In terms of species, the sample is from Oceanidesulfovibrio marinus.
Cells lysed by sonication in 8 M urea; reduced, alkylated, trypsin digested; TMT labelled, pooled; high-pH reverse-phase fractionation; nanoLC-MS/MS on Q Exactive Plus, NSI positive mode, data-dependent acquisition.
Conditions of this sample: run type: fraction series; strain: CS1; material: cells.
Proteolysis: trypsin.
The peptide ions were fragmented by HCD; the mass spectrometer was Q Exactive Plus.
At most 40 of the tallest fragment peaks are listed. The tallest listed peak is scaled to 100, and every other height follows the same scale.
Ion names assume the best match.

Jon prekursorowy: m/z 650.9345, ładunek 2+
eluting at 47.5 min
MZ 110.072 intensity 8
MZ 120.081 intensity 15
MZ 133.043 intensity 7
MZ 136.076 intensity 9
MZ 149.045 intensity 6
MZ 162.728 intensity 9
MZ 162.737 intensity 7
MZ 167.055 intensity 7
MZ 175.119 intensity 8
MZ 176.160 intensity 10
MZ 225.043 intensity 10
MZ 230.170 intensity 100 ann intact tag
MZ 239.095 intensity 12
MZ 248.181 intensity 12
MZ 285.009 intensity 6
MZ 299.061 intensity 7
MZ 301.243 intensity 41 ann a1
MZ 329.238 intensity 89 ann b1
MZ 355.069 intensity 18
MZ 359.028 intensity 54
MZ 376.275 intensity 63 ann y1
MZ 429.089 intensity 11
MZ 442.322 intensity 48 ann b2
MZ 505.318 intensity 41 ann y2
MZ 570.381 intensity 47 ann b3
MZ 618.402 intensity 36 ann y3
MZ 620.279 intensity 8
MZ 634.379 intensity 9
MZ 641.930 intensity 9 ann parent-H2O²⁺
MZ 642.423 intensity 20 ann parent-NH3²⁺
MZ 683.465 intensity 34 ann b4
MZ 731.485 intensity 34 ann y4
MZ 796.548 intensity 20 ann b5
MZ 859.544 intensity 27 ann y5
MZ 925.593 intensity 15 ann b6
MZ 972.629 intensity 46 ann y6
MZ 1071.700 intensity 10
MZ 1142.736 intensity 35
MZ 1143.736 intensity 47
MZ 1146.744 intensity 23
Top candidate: (+229.16)-VLQLIEK(+229.16) (prob. 0.99)
Error: +1.0 ppm
Share of listed intensity explained: 66%
Bonds covered: 6 of 6
Species: Oceanidesulfovibrio marinus